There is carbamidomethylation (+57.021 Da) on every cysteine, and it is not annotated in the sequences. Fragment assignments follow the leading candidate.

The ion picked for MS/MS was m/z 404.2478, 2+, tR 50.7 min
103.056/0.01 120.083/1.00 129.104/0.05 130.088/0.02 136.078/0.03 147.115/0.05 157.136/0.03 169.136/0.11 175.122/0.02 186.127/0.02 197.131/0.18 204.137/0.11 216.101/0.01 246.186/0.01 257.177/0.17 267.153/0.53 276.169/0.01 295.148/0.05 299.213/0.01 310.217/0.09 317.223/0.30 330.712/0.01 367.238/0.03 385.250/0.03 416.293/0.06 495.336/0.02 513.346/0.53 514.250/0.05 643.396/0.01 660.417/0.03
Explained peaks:
ion	m/z
y1	147.115
y2	204.137
y3	317.223
y4	416.293
y5	513.346
y5(2+)	257.177
y6	660.417
y6(2+)	330.712
b2	295.148
y1-H2O	129.104
y1-NH3	130.088
y2-H2O	186.127
y3-H2O	299.213
y6-NH3	643.396
a2	267.153
PV-CO internal	169.136
PV internal	197.131
PVL internal	310.217
PVLG internal	367.238
immonium F	120.083
Peptide matches: {"FFPVLGK": "very strong, 99%"}
Mods: none | Calculated mass: 806.4691 Da | Precursor mass error: +14.8 ppm | Intensity explained: 93% | Protein match: Steroid 5-alpha reductase (CKN69_04635, A0A2R8A3M1) | Protein's organism: Carnobacterium divergens

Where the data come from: Sample details: material: bacterial cells; medium: meat simulation medium; time: exponential growth phase. The digest was prepared with trypsin. How were the spectra acquired? On Q Exactive HF-X, using HCD.